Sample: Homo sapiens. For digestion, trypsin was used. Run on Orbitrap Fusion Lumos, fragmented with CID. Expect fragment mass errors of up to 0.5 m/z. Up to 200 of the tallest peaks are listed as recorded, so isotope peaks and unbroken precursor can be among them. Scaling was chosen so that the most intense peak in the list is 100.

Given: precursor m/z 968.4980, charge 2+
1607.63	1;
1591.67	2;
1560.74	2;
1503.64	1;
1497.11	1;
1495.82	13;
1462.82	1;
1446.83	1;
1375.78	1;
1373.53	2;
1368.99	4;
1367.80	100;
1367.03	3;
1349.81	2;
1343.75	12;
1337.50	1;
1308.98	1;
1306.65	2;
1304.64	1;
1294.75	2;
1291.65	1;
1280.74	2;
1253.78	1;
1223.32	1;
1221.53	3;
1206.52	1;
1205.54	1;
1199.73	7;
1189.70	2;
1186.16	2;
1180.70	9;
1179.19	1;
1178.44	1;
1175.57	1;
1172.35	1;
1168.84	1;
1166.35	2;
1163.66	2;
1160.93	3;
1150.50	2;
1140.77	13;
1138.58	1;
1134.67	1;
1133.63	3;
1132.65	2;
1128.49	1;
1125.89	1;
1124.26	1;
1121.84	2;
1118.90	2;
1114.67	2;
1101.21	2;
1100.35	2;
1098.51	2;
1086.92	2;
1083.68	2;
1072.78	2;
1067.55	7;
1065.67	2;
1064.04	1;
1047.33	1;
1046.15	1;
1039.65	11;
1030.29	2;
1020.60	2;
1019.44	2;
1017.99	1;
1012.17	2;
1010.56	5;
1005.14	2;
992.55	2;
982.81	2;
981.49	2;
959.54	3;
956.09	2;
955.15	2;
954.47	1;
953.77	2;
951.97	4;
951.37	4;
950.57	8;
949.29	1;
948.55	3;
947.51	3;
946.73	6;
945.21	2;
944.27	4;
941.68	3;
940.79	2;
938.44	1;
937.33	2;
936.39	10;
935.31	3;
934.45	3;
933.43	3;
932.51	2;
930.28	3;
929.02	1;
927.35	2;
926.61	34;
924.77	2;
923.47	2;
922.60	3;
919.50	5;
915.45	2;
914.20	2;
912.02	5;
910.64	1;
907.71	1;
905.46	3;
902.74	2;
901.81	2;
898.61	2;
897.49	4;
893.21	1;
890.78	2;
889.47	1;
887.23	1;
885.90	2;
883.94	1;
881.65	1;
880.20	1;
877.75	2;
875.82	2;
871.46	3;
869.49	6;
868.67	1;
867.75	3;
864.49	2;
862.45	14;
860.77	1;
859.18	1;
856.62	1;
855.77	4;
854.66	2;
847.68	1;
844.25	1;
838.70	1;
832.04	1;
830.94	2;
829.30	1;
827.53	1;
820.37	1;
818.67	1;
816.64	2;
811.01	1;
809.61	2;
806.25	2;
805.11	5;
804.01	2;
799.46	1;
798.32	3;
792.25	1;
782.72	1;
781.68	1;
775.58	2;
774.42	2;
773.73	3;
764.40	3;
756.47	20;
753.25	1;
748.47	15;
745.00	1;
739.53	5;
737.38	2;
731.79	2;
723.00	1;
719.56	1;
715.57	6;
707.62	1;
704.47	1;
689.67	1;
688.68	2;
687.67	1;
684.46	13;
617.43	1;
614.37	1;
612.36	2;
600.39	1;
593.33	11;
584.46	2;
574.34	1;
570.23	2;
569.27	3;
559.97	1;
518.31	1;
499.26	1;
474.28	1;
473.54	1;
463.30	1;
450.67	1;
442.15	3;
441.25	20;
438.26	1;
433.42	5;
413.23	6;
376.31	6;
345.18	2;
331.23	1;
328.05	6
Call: [Acetyl]-AVDIQPAC[Carbamidomethyl]LGLYC[Carbamidomethyl]GK[TMT6plex]
Match probability: 0.99
Runners-up: -
Modified residues: acetylation on the N-terminus, carbamidomethylation on C8, carbamidomethylation on C13 and a TMT 6/10/11-plex tag on K15 | Molecular formula: C82[13C]4H139N20[15N]O25S2 | Precursor mass error: +0.9 ppm | Bond coverage: 13 of 14 | Protein match: JNK1/MAPK8-associated membrane protein (JKAMP, Q9P055) | Position in protein: 2-16 | Precursor neutral mass: 1934.981 Da
Ion assignments:
1367.80: y(10)
926.61: y(6)
441.25: b(4)
756.47: y(4)
748.47: y(11)^2+
862.45: y(13)^2+
1495.82: y(11)
684.46: y(10)^2+
1343.75: b(12)
1039.65: y(7)
593.33: y(3)
1180.70: b(11)
1067.55: b(10)
1199.73: y(8)
869.49: y(5)
413.23: a(4)
376.31: y(1)
912.02: y(14)^2+
433.42: y(2)
1010.56: b(9)
805.11: y(12)^2+
897.49: b(8)
1368.99: y(10) isotope
959.54: parent-H2O^2+
569.27: b(5)
442.15: b(4) isotope
737.38: b(7)
898.61: b(8) isotope
570.23: b(5) isotope